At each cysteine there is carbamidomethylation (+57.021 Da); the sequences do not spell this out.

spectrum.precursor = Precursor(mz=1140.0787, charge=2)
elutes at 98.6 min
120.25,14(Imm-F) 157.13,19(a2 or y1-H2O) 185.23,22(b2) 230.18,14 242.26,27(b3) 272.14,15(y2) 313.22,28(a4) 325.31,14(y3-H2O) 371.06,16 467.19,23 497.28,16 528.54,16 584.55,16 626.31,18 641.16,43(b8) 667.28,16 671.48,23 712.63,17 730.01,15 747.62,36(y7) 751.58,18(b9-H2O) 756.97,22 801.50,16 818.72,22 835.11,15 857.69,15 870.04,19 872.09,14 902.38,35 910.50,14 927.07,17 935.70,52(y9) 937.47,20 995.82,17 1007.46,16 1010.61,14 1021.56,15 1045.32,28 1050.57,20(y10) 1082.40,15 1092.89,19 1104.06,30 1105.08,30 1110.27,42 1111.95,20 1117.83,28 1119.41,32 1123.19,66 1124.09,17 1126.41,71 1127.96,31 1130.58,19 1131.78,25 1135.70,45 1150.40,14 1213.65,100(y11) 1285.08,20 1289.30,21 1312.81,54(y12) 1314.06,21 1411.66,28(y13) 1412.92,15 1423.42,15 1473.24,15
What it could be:
* ALGVGDGAQVVVYDGMGLFSAPR 0.99
Mods: none
Chemical formula: C101H159N27O31S
Precursor mass error: +0.5 ppm
Bonds covered: 10 of 22
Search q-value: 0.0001

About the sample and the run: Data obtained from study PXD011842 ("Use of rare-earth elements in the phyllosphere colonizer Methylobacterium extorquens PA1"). The material is from Methylorubrum extorquens PA1. Conditions of this sample: strain: PA1; material: bacterial cells; setting: in planta (Arabidopsis thaliana phyllosphere). The proteins underwent trypsin digestion. Peptides were fragmented with HCD and the spectra were recorded on Orbitrap Fusion. Low-resolution MS/MS; allow 0.5 m/z on fragment masses.